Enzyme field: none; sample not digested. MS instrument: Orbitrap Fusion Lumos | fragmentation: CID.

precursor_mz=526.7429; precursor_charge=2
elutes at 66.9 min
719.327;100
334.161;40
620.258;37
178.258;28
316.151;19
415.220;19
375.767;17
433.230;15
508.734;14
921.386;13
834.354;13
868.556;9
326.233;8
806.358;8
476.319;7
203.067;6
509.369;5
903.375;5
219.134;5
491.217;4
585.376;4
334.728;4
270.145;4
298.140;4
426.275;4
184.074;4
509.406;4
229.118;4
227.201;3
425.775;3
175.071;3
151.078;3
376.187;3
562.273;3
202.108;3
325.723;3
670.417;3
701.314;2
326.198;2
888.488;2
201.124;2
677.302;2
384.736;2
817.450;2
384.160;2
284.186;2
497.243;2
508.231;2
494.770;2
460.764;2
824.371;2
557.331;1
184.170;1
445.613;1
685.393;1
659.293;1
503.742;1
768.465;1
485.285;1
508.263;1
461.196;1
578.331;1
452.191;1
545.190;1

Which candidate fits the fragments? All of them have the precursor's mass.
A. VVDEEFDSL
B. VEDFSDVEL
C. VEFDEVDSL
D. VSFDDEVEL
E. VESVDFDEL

C
A count of matched b and y ions gives 5 for A, 5 for B, 13 for C, 1 for D and 6 for E.

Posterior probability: 0.99
Interpreted peaks: 719.327 is b6 | 334.161 is y3 | 620.258 is b5 | 316.151 is y3-H2O | 415.220 is y4-H2O | 433.230 is y4 | 921.386 is b8 | 834.354 is b7 | 806.358 is y7-H2O | 203.067 is int. DS | 903.375 is b8-H2O | 219.134 is y2 | 491.217 is b4 | 229.118 is b2 | 175.071 is int. DS-CO | 376.187 is b3 | 562.273 is y5 | 701.314 is b6-H2O | 201.124 is a2 | 677.302 is y6 | 824.371 is y7 | 659.293 is y6-H2O